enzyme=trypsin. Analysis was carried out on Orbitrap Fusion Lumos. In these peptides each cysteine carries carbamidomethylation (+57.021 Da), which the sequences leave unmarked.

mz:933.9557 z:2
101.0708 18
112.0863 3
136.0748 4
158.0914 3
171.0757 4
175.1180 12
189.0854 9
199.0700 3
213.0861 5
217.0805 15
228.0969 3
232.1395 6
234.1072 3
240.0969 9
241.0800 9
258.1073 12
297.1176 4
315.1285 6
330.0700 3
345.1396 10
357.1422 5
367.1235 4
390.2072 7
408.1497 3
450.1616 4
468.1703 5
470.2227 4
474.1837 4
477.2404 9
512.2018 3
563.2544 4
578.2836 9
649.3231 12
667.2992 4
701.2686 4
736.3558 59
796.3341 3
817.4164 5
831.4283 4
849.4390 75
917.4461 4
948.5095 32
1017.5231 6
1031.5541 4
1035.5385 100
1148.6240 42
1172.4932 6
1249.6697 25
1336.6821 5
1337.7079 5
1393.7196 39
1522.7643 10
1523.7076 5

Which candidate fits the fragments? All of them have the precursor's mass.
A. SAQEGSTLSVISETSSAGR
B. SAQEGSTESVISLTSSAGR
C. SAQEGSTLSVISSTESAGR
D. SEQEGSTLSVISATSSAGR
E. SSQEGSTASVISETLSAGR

D, i.e. SEQEGSTLSVISATSSAGR. Matched fragment ions of the b and y series: 5 for A, 5 for B, 3 for C, 17 for D and 3 for E.

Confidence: 99%
Fragment matches: 101.0708: Q immonium | 112.0863: R-NH3 immonium | 158.0914: y1-NH3 | 175.1180: y1 | 189.0854: a2 | 199.0700: b2-H2O | 217.0805: b2 | 232.1395: y2 | 240.0969: int. EQ-H2O | 258.1073: int. EQ | 297.1176: int. QEG-H2O | 315.1285: int. QEG | 345.1396: b3 | 390.2072: y4 | 474.1837: b4 | 477.2404: y5 | 578.2836: y6 | 649.3231: y7 | 701.2686: b7-H2O | 736.3558: y8 | 831.4283: y9-H2O | 849.4390: y9 | 948.5095: y10 | 1017.5231: y11-H2O | 1035.5385: y11 | 1148.6240: y12 | 1249.6697: y13 | 1393.7196: y15 | 1522.7643: y16